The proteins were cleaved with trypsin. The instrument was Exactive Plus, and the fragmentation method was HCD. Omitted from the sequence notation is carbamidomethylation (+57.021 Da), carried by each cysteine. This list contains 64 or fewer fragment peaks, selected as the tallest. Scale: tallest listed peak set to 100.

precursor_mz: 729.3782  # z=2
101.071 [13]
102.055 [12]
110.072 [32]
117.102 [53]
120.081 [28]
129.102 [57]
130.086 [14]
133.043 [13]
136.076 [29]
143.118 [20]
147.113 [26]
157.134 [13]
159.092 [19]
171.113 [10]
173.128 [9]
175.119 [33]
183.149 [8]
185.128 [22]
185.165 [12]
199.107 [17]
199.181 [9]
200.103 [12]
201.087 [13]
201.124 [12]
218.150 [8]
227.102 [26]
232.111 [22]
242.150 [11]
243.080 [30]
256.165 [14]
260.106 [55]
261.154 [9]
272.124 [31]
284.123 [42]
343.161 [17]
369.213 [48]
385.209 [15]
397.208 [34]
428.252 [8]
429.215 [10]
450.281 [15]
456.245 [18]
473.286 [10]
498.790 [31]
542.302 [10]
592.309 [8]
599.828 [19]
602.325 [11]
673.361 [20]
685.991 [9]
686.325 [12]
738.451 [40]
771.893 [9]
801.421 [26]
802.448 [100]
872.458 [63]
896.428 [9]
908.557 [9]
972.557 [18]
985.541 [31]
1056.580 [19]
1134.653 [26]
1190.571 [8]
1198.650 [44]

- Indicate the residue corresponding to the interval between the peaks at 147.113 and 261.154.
  Measured gap 114.041 versus residue mass 114.043: a match to asparagine (N).

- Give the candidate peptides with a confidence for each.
  VCPEGIPIM(ox)ALNK (0.99)

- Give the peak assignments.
    147.113 y1+
  261.154 y2+
  592.309 y5+
  802.448 y7+
  972.557 y9+
  1198.650 y11+
  599.828 y11++
  260.106 b2+
  129.102 y1-H2O+
  130.086 y1-NH3+
  428.252 y4-NH3+
  738.451 y7-CH4SO+
  908.557 y9-CH4SO+
  542.302 y10-H2O++
  1134.653 y11-CH4SO+
  232.111 a2+
  284.123 int(PEG)
  397.208 int(PEGI)
  429.215 int(PIM(ox)A)
  102.055 E immonium
  133.043 C(cam) immonium

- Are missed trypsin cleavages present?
  No.

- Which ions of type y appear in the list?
  y1, y2, y5, y7, y9 and y11.